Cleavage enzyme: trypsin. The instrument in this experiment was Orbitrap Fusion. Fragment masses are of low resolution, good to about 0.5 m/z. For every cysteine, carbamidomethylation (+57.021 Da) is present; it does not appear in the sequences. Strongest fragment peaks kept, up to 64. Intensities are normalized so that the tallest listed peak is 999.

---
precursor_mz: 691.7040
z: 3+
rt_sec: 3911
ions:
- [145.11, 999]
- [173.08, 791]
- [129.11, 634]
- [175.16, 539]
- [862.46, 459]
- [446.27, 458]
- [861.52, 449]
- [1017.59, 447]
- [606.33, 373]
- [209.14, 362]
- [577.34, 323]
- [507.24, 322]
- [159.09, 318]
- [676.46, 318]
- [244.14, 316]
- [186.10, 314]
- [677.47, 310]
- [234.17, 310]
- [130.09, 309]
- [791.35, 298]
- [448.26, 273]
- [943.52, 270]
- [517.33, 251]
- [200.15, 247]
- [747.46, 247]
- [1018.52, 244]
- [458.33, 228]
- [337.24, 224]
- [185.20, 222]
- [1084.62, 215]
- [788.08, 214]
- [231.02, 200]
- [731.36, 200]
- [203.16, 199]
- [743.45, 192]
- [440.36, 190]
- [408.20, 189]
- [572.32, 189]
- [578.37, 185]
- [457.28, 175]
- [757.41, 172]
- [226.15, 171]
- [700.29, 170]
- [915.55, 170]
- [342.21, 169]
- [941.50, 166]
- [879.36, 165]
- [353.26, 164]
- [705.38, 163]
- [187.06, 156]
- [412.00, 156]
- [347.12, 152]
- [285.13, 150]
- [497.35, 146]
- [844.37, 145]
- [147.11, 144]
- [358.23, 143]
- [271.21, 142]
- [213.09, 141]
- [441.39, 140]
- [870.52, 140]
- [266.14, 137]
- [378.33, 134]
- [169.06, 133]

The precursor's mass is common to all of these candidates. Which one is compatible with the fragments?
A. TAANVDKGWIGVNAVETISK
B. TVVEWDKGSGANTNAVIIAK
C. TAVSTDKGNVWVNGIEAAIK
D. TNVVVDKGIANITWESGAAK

Answer: A, TAANVDKGWIGVNAVETISK. How many b and y ions match? 19 for A, 4 for B, 5 for C and 3 for D.

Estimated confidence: firm, 99%
Peak identities:
129.11 y1-H2O
145.11 a2
147.11 y1
159.09 imm. W
173.08 b2
226.15 b3-H2O
234.17 y2
244.14 b3
347.12 y3
358.23 b4
448.26 y4
457.28 b5
572.32 b6
577.34 y5
676.46 y6
700.29 b7
747.46 y7
757.41 b8
861.52 y8
915.55 y17++
943.52 b9
1017.59 y10
1018.52 y10 iso1